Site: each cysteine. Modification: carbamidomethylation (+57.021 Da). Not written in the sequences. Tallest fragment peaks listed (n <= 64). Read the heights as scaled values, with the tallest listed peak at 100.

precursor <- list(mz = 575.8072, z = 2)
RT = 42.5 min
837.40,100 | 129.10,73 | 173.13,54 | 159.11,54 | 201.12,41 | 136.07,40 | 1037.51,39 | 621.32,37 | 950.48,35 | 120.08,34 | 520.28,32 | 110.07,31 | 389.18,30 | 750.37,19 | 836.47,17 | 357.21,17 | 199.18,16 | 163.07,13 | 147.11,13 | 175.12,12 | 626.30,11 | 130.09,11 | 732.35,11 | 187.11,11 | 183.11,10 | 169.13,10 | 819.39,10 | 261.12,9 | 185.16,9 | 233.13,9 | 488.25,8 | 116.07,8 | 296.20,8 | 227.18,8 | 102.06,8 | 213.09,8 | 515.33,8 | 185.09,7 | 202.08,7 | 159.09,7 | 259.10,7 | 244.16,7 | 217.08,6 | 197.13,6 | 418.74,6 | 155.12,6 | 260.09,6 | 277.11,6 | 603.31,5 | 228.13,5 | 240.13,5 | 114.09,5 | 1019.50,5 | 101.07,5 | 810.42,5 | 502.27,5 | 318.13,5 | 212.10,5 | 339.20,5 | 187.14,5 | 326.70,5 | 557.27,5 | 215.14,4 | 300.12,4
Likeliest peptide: LSISETYD(-h2o)LK
Estimated confidence: 0.90
Could also be: none close
Formula: C52H83N11O18; Monoisotopic mass: 1149.5918 Da; Bonds covered: 8 of 9; Source protein: Alpha-1-antiproteinase (SERPINA1, P34955); Residues: 313-322; Protein's organism: Bos taurus; Neutral mass: 1149.600 Da
Peak labels: imm. E (102.06), y1-H2O (129.10), y1-NH3 (130.09), imm. Y (136.07), y1 (147.11), a2 (173.13), b2-H2O (183.11), b2 (201.12), int. SE (217.08), b3-H2O (296.20), int. SET-H2O (300.12), int. SET (318.13), y3-H2O (339.20), y3 (357.21), y4-H2O (502.27), y4 (520.28), y5-H2O (603.31), y5 (621.32), y6-H2O (732.35), y6 (750.37), y7-H2O (819.39), y7 (837.40), y8 (950.48), y9-H2O (1019.50), y9 (1037.51)

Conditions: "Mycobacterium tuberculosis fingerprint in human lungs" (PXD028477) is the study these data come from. Organisms in this study: Homo sapiens and Mycobacterium tuberculosis H37Rv. Experimental condition: material: exhaled breath condensate; extract: total protein, trypsin digest. The protease here was trypsin. Tandem mass spectra were obtained on Q Exactive HF-X.